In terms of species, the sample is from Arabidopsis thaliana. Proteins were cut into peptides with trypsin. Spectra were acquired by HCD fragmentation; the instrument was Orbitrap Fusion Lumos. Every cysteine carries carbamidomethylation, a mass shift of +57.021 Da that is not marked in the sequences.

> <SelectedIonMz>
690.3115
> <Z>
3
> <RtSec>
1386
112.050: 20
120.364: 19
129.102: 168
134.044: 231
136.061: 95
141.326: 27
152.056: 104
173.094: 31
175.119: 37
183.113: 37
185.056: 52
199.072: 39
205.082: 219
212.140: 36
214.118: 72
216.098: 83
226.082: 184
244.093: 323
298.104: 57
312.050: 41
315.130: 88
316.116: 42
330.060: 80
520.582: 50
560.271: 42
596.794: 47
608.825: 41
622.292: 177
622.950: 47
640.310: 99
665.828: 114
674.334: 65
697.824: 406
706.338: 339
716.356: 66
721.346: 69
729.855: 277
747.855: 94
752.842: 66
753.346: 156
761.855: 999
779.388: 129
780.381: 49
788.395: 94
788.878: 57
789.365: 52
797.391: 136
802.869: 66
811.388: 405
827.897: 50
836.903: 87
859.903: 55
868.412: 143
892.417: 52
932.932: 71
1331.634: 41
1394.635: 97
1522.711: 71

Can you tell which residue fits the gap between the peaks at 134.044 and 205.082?
Gap 71.038: alanine (A), residue mass 71.037.

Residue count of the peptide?
Residue count: 18.

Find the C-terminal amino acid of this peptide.
That is aspartate (D).

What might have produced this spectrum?
KM(ox)ENLRPYSGSDQVNEAD - 99%

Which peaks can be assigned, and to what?
134.044 y1, 205.082 y2, 596.794 b10^2+, 640.310 b11^2+, 1394.635 b12, 697.824 b12^2+, 1522.711 b13, 761.855 b13^2+, 811.388 b14^2+, 868.412 b15^2+, 932.932 b16^2+, 316.116 y3-H2O, 212.140 b2-CH4SO, 752.842 b13-H2O^2+, 753.346 b13-NH3^2+, 802.869 b14-NH3^2+, 859.903 b15-NH3^2+, 214.118 int. VN, 216.098 int. EN-CO, 226.082 int. EN-H2O, 244.093 int. EN, 315.130 int. NEA